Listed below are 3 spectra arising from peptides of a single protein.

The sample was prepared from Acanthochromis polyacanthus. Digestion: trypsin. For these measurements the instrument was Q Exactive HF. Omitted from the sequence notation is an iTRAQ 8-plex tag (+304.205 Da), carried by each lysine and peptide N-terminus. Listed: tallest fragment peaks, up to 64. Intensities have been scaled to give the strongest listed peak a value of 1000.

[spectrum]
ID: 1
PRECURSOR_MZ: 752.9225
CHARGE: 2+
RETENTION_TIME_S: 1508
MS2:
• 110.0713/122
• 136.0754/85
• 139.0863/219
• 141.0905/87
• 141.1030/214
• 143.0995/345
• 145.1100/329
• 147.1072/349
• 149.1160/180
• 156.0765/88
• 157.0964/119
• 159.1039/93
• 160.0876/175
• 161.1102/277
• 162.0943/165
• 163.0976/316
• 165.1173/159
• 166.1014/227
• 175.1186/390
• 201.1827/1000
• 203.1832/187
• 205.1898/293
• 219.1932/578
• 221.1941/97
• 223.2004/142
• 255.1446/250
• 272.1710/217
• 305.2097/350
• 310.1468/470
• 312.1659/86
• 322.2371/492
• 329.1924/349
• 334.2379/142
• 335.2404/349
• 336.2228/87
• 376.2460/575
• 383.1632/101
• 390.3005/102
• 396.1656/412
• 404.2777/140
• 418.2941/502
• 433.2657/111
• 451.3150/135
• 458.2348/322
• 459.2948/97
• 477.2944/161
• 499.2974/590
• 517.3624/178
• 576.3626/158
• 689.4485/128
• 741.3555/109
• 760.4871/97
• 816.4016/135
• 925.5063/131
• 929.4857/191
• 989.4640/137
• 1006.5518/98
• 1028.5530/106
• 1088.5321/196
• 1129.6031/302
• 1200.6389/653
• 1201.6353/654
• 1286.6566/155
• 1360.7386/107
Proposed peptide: ATVLAMDQVPR (confident, 99%)
Fragment assignments:
- y4, 499.2974
- b1, 376.2460
- y1, 175.1186
- whole tag, 305.2097
- y10, 1129.6031
- y2-NH3, 255.1446
- y2, 272.1710
- y8, 929.4857
- b2, 477.2944
- b3, 576.3626
- y7, 816.4016
- b4, 689.4485
- y9, 1028.5530
- b7, 1006.5518
- b5, 760.4871

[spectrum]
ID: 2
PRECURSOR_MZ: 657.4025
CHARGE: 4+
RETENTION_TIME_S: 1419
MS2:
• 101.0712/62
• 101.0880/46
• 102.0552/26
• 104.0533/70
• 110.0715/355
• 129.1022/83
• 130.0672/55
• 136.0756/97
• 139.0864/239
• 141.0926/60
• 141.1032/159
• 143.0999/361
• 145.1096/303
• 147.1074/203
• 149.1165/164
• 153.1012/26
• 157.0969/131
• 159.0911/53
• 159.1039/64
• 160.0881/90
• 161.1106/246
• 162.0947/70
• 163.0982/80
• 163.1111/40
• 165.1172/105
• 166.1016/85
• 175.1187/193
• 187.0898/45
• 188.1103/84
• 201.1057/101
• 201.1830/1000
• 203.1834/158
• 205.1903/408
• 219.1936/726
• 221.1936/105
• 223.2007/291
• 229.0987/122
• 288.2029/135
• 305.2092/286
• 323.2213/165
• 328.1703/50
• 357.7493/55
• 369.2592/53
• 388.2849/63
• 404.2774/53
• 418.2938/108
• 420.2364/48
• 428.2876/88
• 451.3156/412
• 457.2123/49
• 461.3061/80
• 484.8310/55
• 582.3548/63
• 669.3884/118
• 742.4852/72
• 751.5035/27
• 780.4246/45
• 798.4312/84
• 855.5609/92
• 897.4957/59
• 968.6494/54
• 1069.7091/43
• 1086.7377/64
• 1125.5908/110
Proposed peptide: RAPILITKPMVESMK (confident, 99%)
Fragment assignments:
- y1, 451.3156
- whole tag, 305.2092
- y3, 669.3884
- y7, 1125.5908
- b5, 855.5609
- b5++, 428.2876
- y4, 798.4312
- b1, 461.3061
- b4, 742.4852
- immonium M, 104.0533
- y2, 582.3548
- y5, 897.4957
- b6++, 484.8310
- b6, 968.6494
- y4-H2O, 780.4246
- b7, 1069.7091
- b8++, 751.5035
- immonium E, 102.0552

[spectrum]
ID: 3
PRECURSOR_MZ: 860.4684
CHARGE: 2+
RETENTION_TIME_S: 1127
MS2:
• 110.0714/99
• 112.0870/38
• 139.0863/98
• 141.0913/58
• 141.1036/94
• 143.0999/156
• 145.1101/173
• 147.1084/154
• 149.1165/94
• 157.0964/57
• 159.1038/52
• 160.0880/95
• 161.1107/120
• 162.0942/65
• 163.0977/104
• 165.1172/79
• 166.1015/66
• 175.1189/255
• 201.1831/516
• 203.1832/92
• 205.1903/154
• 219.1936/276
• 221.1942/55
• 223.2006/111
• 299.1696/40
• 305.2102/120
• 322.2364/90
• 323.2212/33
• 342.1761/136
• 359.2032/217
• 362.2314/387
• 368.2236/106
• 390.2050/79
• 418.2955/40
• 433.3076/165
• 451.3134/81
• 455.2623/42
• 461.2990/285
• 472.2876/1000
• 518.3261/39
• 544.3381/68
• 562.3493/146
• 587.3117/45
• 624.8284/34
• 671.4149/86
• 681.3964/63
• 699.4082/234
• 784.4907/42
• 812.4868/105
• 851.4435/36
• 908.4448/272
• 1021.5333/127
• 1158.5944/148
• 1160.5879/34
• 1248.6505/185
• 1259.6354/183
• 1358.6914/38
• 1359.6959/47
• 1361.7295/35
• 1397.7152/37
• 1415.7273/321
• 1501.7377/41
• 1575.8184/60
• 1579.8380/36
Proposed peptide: GVTHIGYTDLPSR (confident, 99%)
Fragment assignments:
- y4, 472.2876
- b1, 362.2314
- b2, 461.2990
- y8, 908.4448
- y1, 175.1189
- b4, 699.4082
- y3, 359.2032
- b9, 1248.6505
- y11, 1259.6354
- a2, 433.3076
- y10, 1158.5944
- b3, 562.3493
- y3-NH3, 342.1761
- y9, 1021.5333
- whole tag, 305.2102
- b5, 812.4868
- immonium H, 110.0714
- a4, 671.4149
- b3-H2O, 544.3381
- b4-H2O, 681.3964
- y12 13C, 1359.6959
- y5, 587.3117
- y4-NH3, 455.2623
- immonium R-NH3, 112.0870
- y12, 1358.6914
- b10, 1361.7295
- b9++, 624.8284

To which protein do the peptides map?
NAD(P) transhydrogenase, mitochondrial (A0A3Q1H1D4).

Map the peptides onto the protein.
ATVLAMDQVPR (173-183), RAPILITKPMVESMK (325-339), GVTHIGYTDLPSR (368-380).

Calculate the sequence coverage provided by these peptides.
The sequence coverage is 39 of 1087 residues, equal to 4%.